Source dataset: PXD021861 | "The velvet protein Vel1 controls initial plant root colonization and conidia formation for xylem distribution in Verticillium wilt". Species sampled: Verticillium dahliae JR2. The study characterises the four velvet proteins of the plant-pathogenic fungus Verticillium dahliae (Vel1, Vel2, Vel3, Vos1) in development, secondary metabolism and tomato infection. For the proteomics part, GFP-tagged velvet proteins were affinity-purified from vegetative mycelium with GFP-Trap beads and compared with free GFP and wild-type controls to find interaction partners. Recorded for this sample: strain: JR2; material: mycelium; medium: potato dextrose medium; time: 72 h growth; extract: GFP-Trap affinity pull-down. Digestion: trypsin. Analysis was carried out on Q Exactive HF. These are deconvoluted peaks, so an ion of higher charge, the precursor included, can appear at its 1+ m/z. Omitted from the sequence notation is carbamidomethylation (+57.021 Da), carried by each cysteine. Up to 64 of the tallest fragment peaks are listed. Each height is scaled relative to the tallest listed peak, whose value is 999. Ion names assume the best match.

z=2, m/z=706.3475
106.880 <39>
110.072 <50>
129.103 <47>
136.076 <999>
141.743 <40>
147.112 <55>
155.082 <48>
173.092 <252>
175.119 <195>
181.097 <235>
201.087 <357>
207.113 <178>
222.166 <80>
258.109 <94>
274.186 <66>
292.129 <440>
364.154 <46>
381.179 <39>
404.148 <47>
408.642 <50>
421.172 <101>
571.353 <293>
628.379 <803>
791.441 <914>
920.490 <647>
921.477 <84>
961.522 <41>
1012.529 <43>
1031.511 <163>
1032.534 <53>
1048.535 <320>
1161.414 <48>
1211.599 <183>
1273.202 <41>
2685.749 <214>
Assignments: [(175.119, "y(1)"), (274.186, "y(2)"), (571.353, "y(5)"), (628.379, "y(6)"), (791.441, "y(7)"), (920.490, "y(8)"), (1048.535, "y(9)"), (1211.599, "y(10)"), (201.087, "b(2)"), (364.154, "b(3)"), (1031.511, "y(9)-NH3"), (173.092, "a(2)"), (155.082, "internal GP"), (258.109, "internal QE"), (292.129, "internal YQ"), (421.172, "internal EYQ"), (136.076, "imm. Y")]
Peptide matches:
1. AEYQEYGPSIVR 0.99
Modifications: none
Chemical formula: C63H94N16O21
Calculated mass: 1410.6779 Da
Matched intensity: 81%
Backbone bonds with an ion: 8 of 11
Residues whose order the peaks leave open: A1-E2, P8-I10